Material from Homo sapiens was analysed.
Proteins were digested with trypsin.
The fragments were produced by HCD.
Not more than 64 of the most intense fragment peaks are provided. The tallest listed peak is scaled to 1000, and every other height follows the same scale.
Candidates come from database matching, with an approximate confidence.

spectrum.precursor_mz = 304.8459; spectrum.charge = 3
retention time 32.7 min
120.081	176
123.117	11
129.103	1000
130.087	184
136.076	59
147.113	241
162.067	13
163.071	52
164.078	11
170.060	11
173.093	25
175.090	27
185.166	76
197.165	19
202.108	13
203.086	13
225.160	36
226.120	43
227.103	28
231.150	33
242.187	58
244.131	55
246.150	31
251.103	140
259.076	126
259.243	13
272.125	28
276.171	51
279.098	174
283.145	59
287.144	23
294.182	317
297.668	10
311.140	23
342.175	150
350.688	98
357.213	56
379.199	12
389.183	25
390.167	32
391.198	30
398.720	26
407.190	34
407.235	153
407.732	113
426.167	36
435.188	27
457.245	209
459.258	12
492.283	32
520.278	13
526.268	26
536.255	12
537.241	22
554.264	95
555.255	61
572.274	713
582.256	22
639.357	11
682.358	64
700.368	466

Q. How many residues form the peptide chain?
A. The peptide is 7 residues long.

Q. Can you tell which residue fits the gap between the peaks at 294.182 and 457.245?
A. gap=163.063; residue=tyrosine (Y); residue mass=163.063

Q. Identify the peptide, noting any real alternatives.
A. VLKDYFK [0.99]

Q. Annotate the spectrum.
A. y1-H2O+ 129.103; y4+ 572.274; y5+ 700.368; y2+ 294.182; y1+ 147.113; y3+ 457.245; y1-NH3+ 130.087; F immonium 120.081; internal DY 279.098; y6++ 407.235; y5-NH3++ 342.175; internal DY-CO 251.103; y5++ 350.688; y4-H2O+ 554.264; a2+ 185.166; y5-H2O+ 682.358; internal YF-CO 283.145; Y immonium 136.076; internal LK 242.187; internal LKD 357.213; internal KD 244.131; y2-H2O+ 276.171; internal DYF 426.167; y6-NH3++ 398.720; internal YF 311.140; internal LKDY 520.278

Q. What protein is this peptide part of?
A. Cysteine--tRNA ligase, cytoplasmic (CARS1, P49589), residues 80 to 86.

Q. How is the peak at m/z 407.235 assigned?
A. The ion y6++ gives the peak at m/z 407.235; it corresponds to the last 6 residues (LKDYFK), charge 2+.

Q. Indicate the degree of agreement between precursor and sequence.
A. The calculated m/z comes out at 304.8445, for an error of +4.6 ppm.

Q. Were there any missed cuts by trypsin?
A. 1, namely after K3.